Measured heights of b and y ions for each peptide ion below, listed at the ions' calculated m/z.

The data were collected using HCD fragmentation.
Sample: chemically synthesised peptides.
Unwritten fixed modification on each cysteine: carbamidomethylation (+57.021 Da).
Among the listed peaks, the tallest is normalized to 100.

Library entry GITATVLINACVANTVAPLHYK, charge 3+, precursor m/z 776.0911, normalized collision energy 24
[147.113,8] "y1";
[171.113,22] "b2";
[272.160,18] "b3";
[310.176,6] "y2";
[444.245,14] "b5";
[543.314,10] "b6";
[557.306,6] "y10++";
[656.398,8] "b7";
[657.372,37] "y5";
[686.856,6] "y12++";
[722.374,8] "y13++";
[728.409,31] "y6";
[779.396,37] "y14++";
[827.477,14] "y7";
[835.938,71] "y15++";
[892.480,100] "y16++";
[928.525,10] "y8";
[942.014,65] "y17++";
[992.538,84] "y18++";
[1028.056,47] "y19++";
[1042.568,18] "y9";
[1078.580,47] "y20++";
[1113.605,27] "y10";
[1114.593,8] "b11";
[1212.674,10] "y11";
[1557.784,6] "y14"

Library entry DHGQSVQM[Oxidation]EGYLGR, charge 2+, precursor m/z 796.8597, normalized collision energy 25
[175.119,6] "y1";
[232.140,19] "y2";
[253.093,100] "b2";
[310.115,21] "b3";
[345.224,15] "y3";
[438.173,35] "b4";
[508.288,2] "y4";
[525.205,11] "b5";
[565.309,17] "y5";
[624.274,19] "b6";
[670.817,15] "y12++";
[694.352,13] "y6";
[739.346,48] "y13++";
[752.332,19] "b7";
[841.387,13] "y7";
[899.368,7] "b8";
[969.446,33] "y8";
[1028.410,12] "b9";
[1068.514,16] "y9";
[1085.432,2] "b10";
[1155.546,38] "y10";
[1248.495,6] "b11";
[1283.605,11] "y11";
[1340.626,57] "y12";
[1361.579,10] "b12";
[1418.600,2] "b13"

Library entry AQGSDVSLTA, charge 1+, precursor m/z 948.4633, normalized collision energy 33
[191.103,24] "y2";
[200.103,100] "b2";
[257.124,30] "b3";
[304.187,7] "y3";
[344.156,21] "b4";
[459.183,89] "b5";
[558.252,54] "b6";
[645.284,45] "b7";
[758.368,22] "b8";
[859.416,12] "b9"